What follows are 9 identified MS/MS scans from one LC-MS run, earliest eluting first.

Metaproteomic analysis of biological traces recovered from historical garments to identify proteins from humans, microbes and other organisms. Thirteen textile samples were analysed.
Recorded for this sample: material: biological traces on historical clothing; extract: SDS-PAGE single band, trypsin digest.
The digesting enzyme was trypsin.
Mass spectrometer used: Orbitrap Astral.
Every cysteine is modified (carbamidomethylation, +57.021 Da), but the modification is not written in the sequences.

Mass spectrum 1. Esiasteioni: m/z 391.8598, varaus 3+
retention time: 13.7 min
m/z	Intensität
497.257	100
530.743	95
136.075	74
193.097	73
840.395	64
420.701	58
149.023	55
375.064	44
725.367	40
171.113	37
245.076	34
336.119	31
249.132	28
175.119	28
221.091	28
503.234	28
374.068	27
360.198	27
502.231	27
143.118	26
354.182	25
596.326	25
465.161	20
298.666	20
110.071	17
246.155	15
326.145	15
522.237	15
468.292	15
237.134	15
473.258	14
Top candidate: LGYDEVHNAR 0.99
Mass error: +0.1 ppm
Matched intensity: 81%
Ions assigned: 175.12 (y_1), 246.16 (y_2), 360.20 (y_3), 497.26 (y_4), 249.13 (y_4^2+), 596.33 (y_5), 298.67 (y_5^2+), 725.37 (y_6), 840.40 (y_7), 420.70 (y_7^2+), 502.23 (y_8^2+), 530.74 (y_9^2+), 171.11 (b_2), 354.18 (y_6-H2O^2+), 143.12 (a_2), 193.10 (int. GY-CO), 221.09 (int. GY), 237.13 (int. VH), 245.08 (int. DE), 336.12 (int. GYD), 465.16 (int. GYDE), 110.07 (immonium H), 136.08 (immonium Y)

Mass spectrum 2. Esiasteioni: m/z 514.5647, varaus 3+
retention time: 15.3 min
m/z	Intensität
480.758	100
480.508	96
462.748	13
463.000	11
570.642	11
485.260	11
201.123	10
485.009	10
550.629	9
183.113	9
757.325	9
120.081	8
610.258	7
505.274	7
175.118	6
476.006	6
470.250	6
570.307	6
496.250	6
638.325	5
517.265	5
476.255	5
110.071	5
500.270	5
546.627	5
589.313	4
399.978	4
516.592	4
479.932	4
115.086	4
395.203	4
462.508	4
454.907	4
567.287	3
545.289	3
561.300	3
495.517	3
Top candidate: HEQSAGFM[Oxidation]AATYGR 0.90
Mass error: -0.4 ppm
Matched intensity: 13%
Ions assigned: 175.12 (y_1), 395.20 (y_3), 496.25 (y_4), 567.29 (y_5), 638.33 (y_6), 610.26 (b_6), 757.33 (b_7), 110.07 (immonium H), 120.08 (immonium F)

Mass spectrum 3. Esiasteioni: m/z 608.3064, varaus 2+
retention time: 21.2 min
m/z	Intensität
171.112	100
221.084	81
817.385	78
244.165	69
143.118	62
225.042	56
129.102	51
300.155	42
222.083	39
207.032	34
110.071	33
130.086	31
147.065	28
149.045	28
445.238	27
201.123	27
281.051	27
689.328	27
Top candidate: GLEVGACGLDPK 0.90
Mass error: +1.4 ppm
Matched intensity: 55%
Ions assigned: 244.17 (y_2), 689.33 (y_6), 817.39 (y_8), 171.11 (b_2), 300.16 (b_3), 129.10 (y_1-H2O), 130.09 (y_1-NH3), 143.12 (a_2)

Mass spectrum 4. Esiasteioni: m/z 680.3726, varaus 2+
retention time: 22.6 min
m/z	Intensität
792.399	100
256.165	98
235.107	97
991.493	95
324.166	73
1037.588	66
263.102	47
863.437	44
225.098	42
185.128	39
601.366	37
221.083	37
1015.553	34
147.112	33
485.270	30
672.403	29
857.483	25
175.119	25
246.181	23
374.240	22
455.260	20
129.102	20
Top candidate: IAAIGAAPAGFSASR 0.90
Mass error: -0.0 ppm
Matched intensity: 39%
Ions assigned: 175.12 (y_1), 792.40 (y_8), 863.44 (y_9), 991.49 (y_11), 185.13 (b_2), 256.17 (b_3)
Probably mixed in: DFVNCM[Oxidation]GALTGGQAVQQVK (3+, m/z 680.33): 147.11 (y_1), 246.18 (y_2), 263.10 (b_2), 374.24 (y_3), 601.37 (y_5), 672.40 (y_6), 857.48 (y_8), 1015.55 (y_10)

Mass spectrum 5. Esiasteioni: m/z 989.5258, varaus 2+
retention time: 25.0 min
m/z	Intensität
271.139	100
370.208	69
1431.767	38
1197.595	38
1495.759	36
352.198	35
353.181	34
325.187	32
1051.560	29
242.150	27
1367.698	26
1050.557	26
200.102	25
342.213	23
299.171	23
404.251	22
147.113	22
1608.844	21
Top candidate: QAAVLGAGIM[Oxidation]GGGIAYQSAVK 0.90
Mass error: +0.9 ppm
Matched intensity: 95%
Ions assigned: 147.11 (y_1), 404.25 (y_4), 1050.56 (y_11), 1197.60 (y_12), 1367.70 (y_14), 1495.76 (y_16), 1608.84 (y_17), 200.10 (b_2), 271.14 (b_3), 370.21 (b_4), 1431.77 (y_16-CH4SO), 352.20 (b_4-H2O), 353.18 (b_4-NH3), 342.21 (a_4), 242.15 (int. AAV), 299.17 (int. LGAG), 1051.56 (y_11 iso1)

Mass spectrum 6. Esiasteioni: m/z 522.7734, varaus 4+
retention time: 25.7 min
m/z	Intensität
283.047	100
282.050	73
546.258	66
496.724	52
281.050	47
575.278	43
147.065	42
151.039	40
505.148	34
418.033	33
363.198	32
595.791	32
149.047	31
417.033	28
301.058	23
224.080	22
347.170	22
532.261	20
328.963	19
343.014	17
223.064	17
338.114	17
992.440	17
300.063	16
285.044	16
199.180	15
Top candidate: ERPEHDIDVVIPIPDTSR 0.90
Mass error: -0.1 ppm
Matched intensity: 28%
Ions assigned: 363.20 (y_3), 575.28 (y_5), 992.44 (b_8), 496.72 (b_8^2+), 546.26 (b_9^2+), 595.79 (b_10^2+)

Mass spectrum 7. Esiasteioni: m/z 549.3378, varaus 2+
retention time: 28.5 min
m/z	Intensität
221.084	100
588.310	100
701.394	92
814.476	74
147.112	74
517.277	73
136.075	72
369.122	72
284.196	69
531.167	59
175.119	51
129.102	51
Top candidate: GLILIADNIR 0.99
Mass error: +0.5 ppm
Matched intensity: 52%
Ions assigned: 175.12 (y_1), 517.28 (y_4), 588.31 (y_5), 701.39 (y_6), 814.48 (y_7), 284.20 (b_3)

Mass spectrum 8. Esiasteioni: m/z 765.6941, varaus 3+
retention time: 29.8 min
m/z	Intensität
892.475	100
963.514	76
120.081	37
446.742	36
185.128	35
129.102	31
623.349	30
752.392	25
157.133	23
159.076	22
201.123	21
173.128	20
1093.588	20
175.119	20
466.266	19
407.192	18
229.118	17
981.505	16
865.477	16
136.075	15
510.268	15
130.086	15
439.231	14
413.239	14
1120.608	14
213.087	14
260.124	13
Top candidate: TGTFFAM[Oxidation]EQM[Oxidation]GVAPDLTTFAK 0.90
Mass error: +0.2 ppm
Matched intensity: 60%
Ions assigned: 466.27 (y_4), 892.48 (y_8), 446.74 (y_8^2+), 963.51 (y_9), 159.08 (b_2), 260.12 (b_3), 407.19 (b_4), 129.10 (y_1-H2O), 130.09 (y_1-NH3), 201.12 (y_2-NH3), 213.09 (int. PD), 229.12 (int. DL), 120.08 (immonium F)

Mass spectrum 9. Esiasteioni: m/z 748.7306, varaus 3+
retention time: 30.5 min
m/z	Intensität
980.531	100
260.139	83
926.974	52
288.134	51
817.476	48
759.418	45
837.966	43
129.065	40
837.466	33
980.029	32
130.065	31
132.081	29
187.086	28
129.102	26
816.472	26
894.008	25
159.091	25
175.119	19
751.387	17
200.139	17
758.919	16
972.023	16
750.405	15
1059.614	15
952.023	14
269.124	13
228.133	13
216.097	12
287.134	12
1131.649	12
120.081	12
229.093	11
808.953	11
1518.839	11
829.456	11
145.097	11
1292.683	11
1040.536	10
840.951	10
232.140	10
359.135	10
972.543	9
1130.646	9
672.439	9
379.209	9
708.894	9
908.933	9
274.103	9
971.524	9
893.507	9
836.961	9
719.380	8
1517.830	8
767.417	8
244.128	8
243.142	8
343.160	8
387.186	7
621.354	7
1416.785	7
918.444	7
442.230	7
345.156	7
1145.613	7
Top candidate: TWGDLGVTGDLANKPVQLFGR 0.90
Mass error: +0.0 ppm
Matched intensity: 20%
Ions assigned: 175.12 (y_1), 232.14 (y_2), 379.21 (y_3), 816.47 (y_7), 288.13 (b_2), 345.16 (b_3), 260.14 (a_2), 120.08 (immonium F), 159.09 (immonium W)